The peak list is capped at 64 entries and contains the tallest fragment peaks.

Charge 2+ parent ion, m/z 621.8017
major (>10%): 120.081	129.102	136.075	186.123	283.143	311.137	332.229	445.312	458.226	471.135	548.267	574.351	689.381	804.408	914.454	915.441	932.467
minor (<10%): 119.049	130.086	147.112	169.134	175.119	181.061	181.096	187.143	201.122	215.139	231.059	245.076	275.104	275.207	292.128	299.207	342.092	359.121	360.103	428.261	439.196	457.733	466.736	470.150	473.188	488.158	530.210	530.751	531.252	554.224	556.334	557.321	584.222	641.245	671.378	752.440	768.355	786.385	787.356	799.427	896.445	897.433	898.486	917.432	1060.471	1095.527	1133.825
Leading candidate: FYQDDELGKK - almost certain, 99%
Intensity explained: 84% | Protein match: DNA replication licensing factor MCM7 (MCM7, P33993) | Location: 20-29 | Species: Homo sapiens
Fragment assignments: 147.112 y1; 275.207 y2; 332.229 y3; 445.312 y4; 574.351 y5; 689.381 y6; 804.408 y7; 932.467 y8; 466.736 y8^2; 1095.527 y9; 548.267 y9^2; 311.137 b2; 439.196 b3; 554.224 b4; 129.102 y1-H2O; 130.086 y1-NH3; 914.454 y8-H2O; 915.441 y8-NH3; 457.733 y8-H2O^2; 458.226 y8-NH3^2; 283.143 a2; 186.123 GK internal; 231.059 DD internal; 245.076 DE internal; 292.128 YQ internal; 299.207 LGK internal; 342.092 DDE-H2O internal; 359.121 QDD internal; 360.103 DDE internal; 473.188 DDEL internal; 488.158 QDDE internal; 120.081 Imm-F; 136.075 Imm-Y

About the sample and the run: Source organism: Homo sapiens. Fragmentation | HCD.